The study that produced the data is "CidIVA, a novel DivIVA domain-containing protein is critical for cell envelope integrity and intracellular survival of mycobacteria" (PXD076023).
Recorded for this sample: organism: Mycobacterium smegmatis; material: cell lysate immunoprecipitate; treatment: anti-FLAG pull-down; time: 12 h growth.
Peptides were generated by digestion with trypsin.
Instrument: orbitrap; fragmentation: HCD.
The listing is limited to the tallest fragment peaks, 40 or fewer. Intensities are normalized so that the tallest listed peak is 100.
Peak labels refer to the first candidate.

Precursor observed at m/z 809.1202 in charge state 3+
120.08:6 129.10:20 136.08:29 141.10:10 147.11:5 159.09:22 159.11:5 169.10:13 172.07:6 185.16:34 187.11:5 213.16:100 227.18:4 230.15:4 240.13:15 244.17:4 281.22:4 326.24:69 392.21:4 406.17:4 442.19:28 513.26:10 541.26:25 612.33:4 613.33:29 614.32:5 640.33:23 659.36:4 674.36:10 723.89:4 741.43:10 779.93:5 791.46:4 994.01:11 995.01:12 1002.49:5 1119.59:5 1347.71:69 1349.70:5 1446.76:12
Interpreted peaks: 147.11 = y1, 791.46 = y7, 1347.71 = y13, 674.36 = y13^2, 1446.76 = y14, 723.89 = y14^2, 994.01 = y20^2, 213.16 = b2, 326.24 = b3, 129.10 = y1-H2O, 185.16 = a2, 141.10 = int PA-CO, 169.10 = int PA, 227.18 = int LL, 230.15 = int TK, 240.13 = int PAA, 442.19 = int PAASD, 541.26 = int PAASDV
Sequence: VLLLPAASDVVPATADTSSQLTKK (90%)
Modifications: none
Chemical formula: C107H185N27O36
Matched intensity: 68%
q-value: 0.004
Observed mass: 2424.339 Da
Order not fixed by the main ion series: V1-L2, P5-V10, P12-T17, S18-K23